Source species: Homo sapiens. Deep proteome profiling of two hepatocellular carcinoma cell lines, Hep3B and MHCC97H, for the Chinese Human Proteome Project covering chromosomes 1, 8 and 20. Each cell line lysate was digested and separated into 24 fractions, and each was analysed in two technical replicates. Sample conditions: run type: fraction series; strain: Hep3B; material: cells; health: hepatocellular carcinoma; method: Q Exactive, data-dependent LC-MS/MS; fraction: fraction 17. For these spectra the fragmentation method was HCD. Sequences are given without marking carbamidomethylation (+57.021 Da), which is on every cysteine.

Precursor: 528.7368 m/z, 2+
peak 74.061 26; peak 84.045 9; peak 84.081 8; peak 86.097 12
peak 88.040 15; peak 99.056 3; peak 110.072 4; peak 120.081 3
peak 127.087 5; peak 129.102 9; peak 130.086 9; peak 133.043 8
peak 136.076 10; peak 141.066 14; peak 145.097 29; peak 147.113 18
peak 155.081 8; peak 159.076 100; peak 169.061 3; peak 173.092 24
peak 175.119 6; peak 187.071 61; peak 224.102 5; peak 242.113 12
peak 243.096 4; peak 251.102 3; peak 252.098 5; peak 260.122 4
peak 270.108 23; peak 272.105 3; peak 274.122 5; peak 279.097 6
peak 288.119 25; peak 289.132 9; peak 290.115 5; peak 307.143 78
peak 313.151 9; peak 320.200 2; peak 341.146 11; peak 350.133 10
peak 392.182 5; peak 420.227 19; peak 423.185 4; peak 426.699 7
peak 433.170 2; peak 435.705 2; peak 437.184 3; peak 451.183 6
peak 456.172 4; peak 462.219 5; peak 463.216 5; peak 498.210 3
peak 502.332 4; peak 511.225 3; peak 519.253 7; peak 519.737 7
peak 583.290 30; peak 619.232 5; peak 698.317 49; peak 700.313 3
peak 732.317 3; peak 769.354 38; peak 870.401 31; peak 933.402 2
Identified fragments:
| m/z | ion |
|---|---|
| 74.061 | immonium T |
| 84.081 | immonium K-NH3 |
| 86.097 | immonium L/I |
| 88.040 | a1 |
| 129.102 | y1-H2O |
| 130.086 | y1-NH3 |
| 133.043 | immonium C(cam) |
| 136.076 | immonium Y |
| 145.097 | int AT-CO |
| 147.113 | y1 |
| 155.081 | int AT-H2O |
| 159.076 | a2 |
| 169.061 | b2-H2O |
| 173.092 | int AT |
| 187.071 | b2 |
| 251.102 | int DY-CO |
| 260.122 | a3 |
| 270.108 | b3-H2O |
| 274.122 | int IC |
| 279.097 | int DY |
| 288.119 | b3 |
| 289.132 | y2-H2O |
| 290.115 | y2-NH3 |
| 307.143 | y2 |
| 341.146 | b4-H2O |
| 350.133 | int ADY |
| 392.182 | int DYI |
| 420.227 | y3 |
| 426.699 | y7-H2O²⁺ |
| 435.705 | y7²⁺ |
| 437.184 | int YIC |
| 451.183 | int TADY |
| 456.172 | b5-H2O |
| 462.219 | y8-H2O²⁺ |
| 463.216 | int ADYI |
| 519.737 | precursor-H2O²⁺ |
| 583.290 | y4 |
| 619.232 | b6-H2O |
| 698.317 | y5 |
| 732.317 | b7-H2O |
| 769.354 | y6 |
| 870.401 | y7 |
Ranking:
1. DATADYICK, probability 0.99
Modified residues: only the fixed ones | Calculated monoisotopic mass: 1055.4594 Da | Error: -0.3 ppm | Organism: Homo sapiens | Stretches of unproven order: D1-A2